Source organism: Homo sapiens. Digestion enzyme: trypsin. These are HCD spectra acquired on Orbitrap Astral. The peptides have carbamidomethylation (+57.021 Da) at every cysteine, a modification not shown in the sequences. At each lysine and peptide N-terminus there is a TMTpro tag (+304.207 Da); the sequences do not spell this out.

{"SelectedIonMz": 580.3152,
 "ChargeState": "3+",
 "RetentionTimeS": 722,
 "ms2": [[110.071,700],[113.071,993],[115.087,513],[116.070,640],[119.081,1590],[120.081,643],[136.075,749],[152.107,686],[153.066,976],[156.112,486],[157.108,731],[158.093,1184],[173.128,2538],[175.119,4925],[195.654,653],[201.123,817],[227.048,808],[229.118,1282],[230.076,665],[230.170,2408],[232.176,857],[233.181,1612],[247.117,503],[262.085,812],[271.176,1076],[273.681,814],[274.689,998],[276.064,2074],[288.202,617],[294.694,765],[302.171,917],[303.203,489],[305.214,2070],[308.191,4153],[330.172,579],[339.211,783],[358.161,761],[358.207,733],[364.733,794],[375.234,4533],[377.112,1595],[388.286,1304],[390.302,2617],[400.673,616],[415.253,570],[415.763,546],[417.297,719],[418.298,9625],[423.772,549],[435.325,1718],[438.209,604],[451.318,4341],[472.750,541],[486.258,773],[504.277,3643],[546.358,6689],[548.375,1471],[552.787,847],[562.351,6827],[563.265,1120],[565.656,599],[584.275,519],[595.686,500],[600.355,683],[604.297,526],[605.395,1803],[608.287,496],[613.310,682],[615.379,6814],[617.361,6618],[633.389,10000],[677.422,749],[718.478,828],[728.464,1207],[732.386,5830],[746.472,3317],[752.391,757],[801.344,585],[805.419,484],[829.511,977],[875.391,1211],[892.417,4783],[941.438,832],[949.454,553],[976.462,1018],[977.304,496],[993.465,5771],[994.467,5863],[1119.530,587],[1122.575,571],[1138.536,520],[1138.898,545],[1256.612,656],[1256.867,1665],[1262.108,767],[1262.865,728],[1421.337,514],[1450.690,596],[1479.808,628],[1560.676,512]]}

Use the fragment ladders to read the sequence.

Precursor (3+) at m/z 580.3152: neutral mass 1737.924 Da.

y-ion series, C-terminus onward, starting at 19.018 (water plus a proton):
y1 175.119: +156.101 = R
y2 288.202: +113.083 = L/I
y3 375.234: +87.032 = S
y4 504.277: +129.043 = E
y5 617.361: +113.084 = L/I
y6 732.386: +115.025 = D
y7 892.417: +160.031 = C(+57.02)
y8 993.465: +101.048 = T
From the final y ion to the whole peptide (MH+): 745.47 = an unresolved gap

Here is the b series, read from the N-terminus and starting from a proton (1.007):
b1 418.298: +417.291 = L/I with the terminal +304.21
b2 546.358: +128.060 = Q
b3 633.389: +87.031 = S
b4 746.472: +113.083 = L/I
b? 1122.575: +376.103 = an unresolved gap

The matching sequence is LQSLTCDLESLR, which has a calculated mass of 1737.926 Da. The ladders do not distinguish L from I.

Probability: 99%
Fragment annotation:
157.108 y1-18
158.093 y1-17
173.128 int SL-28
175.119 y1
201.123 int SL
229.118 int DL
262.085 int TC
271.176 y2-17
276.064 int CD
288.202 y2
302.171 int SLT
305.214 whole tag
358.161 int DLE
358.207 y3-17
375.234 y3
377.112 int TCD
390.302 a1
418.298 b1
504.277 y4
546.358 b2
605.395 a3
615.379 b3-18
617.361 y5
633.389 b3
718.478 a4
728.464 b4-18
732.386 y6
746.472 b4
829.511 b5-18
875.391 y7-17
892.417 y7
993.465 y8
994.467 y8 isotope
1122.575 b7